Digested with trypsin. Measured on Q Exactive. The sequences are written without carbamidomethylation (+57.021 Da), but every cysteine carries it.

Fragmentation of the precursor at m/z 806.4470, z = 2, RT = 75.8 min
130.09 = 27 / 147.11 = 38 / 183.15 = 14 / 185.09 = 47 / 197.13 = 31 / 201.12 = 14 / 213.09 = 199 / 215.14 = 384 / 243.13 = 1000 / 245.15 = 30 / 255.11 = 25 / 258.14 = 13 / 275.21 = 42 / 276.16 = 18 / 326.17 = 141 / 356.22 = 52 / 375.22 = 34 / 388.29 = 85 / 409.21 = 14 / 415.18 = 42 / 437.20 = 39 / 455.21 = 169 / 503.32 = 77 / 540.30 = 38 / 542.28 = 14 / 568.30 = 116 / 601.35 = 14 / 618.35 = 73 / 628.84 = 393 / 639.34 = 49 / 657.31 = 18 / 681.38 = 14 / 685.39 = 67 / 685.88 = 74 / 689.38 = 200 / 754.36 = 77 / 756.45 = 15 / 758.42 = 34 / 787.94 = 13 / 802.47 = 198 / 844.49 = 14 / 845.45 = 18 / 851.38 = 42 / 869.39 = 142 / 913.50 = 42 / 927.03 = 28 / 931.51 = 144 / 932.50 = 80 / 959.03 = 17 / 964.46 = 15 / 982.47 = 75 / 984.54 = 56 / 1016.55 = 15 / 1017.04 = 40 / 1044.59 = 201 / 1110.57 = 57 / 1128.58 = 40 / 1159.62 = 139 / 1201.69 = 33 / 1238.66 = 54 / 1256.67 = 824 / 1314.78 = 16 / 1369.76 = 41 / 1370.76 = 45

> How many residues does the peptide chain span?
14 residues in total.

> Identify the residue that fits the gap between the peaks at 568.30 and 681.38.
The step is 113.08; leucine or isoleucine (L/I) has residue mass 113.08 and matches it.

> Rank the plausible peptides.
  LEIPDLELADDLKK	very high

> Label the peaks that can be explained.
| m/z | ion |
|---|---|
| 147.11 | y_1 |
| 275.21 | y_2 |
| 388.29 | y_3 |
| 503.32 | y_4 |
| 618.35 | y_5 |
| 689.38 | y_6 |
| 802.47 | y_7 |
| 931.51 | y_8 |
| 1044.59 | y_9 |
| 1159.62 | y_10 |
| 1256.67 | y_11 |
| 628.84 | y_11++ |
| 1369.76 | y_12 |
| 685.39 | y_12++ |
| 243.13 | b_2 |
| 356.22 | b_3 |
| 568.30 | b_5 |
| 681.38 | b_6 |
| 130.09 | y_1-NH3 |
| 913.50 | y_8-H2O |
| 1238.66 | y_11-H2O |
| 215.14 | a_2 |
| 540.30 | a_5 |
| 185.09 | internal PD-CO |
| 213.09 | internal PD |
| 326.17 | internal IPD |
| 415.18 | internal LADD |
| 455.21 | internal EIPD |
| 639.34 | internal PDLELA |
| 685.88 | y_12++ iso1 |
| 1370.76 | y_12 iso1 |

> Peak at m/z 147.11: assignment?
mz=147.11; ion=y_1; description=the last residue (K), charge 1+